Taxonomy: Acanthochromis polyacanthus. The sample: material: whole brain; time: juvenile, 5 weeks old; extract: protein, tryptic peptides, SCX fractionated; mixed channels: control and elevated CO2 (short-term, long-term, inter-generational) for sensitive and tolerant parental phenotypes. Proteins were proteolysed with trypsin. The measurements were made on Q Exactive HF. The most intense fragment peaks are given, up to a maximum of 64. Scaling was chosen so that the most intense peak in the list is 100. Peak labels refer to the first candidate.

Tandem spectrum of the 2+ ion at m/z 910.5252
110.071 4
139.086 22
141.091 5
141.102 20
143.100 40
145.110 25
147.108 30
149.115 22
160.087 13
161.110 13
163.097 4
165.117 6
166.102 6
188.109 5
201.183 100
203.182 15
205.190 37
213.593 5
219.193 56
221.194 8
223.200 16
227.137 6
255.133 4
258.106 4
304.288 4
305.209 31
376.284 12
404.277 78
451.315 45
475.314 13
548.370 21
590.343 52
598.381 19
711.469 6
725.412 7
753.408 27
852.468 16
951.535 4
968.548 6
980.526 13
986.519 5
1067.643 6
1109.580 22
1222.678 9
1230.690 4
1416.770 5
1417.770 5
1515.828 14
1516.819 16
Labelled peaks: 305.209 [cleaved tag], 376.284 [a(1)], 404.277 [b(1)], 451.315 [y(1)], 475.314 [b(2)], 590.343 [b(3)], 598.381 [y(2)], 711.469 [y(3)], 725.412 [a(4)], 753.408 [b(4)], 852.468 [b(5)], 951.535 [y(5)-NH3], 968.548 [y(5)], 980.526 [b(6)], 1067.643 [y(6)], 1109.580 [b(7)], 1222.678 [b(8)], 1230.690 [y(7)], 1416.770 [y(9)], 1417.770 [y(9) iso1]
What it could be:
1) [iTRAQ8plex]-VADYVQELFK[iTRAQ8plex] - near certain
Modifications: an iTRAQ 8-plex tag on the N-terminus and an iTRAQ 8-plex tag on K10; Formula: C71[13C]14H134N18[15N]2O23; Theoretical neutral mass: 1819.0341 Da; Mass error: +1.0 ppm; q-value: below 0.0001; From protein: Zgc:152830 (A0A3Q1FQX3); Observed mass: 1819.036 Da